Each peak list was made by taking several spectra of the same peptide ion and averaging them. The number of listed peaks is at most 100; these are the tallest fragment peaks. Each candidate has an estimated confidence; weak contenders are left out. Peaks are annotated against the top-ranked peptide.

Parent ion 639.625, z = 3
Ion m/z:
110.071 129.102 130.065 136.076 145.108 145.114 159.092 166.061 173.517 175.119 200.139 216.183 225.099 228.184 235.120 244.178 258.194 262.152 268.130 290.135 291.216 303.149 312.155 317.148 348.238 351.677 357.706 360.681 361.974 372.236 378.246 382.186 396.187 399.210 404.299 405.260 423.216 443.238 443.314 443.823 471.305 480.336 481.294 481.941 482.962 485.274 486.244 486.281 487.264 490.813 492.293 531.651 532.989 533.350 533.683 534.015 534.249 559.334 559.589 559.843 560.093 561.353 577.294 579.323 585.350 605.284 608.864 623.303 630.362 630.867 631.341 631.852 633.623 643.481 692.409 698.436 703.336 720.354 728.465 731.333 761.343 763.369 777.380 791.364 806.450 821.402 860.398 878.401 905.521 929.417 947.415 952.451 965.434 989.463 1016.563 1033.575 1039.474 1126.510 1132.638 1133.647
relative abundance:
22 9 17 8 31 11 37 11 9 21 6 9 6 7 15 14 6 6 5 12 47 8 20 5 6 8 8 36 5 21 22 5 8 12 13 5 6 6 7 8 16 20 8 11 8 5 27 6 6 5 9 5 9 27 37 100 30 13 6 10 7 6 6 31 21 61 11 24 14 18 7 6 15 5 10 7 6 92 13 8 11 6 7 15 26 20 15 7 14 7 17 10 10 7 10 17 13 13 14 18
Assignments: y1 +R (175.12), y2 +S (262.15), y3 +H (399.21), y4 +S (486.24), y5 +H (623.30), y5^2+ (312.16), y6 +P (720.35), y6^2+ (360.68), y7 +T (821.40), y8 +M (952.45), y9 +S (1039.47), y10 +S (1126.51), b3 +(itraq4)-TC(cam)Q (534.25), b4 +A (605.28), b5 +W (791.36), b6 +S (878.40), b7 +S (965.43), y3-17 (382.19), y5-18^2+ (303.15), y6-17 (703.34), y6-18^2+ (351.68), b7-18 (947.42), a4 (577.29), a5 (763.37), p-18^3+ (633.62), immonium H (110.07), immonium W (159.09), cleaved tag (145.11)
Peptide candidates:
1. (itraq4)-TC(cam)QAWSSMTPHSHSR (firm, 99%)
Modified residues: an iTRAQ 4-plex tag on the N-terminus and carbamidomethylation on C2 | Elemental formula: C76[13C]3H121N26[15N]O25S2 | Explained intensity: 39% | Cleavages seen: 12 of 14

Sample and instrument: Derived from Plasmodium falciparum. Note that fragmentation was by HCD.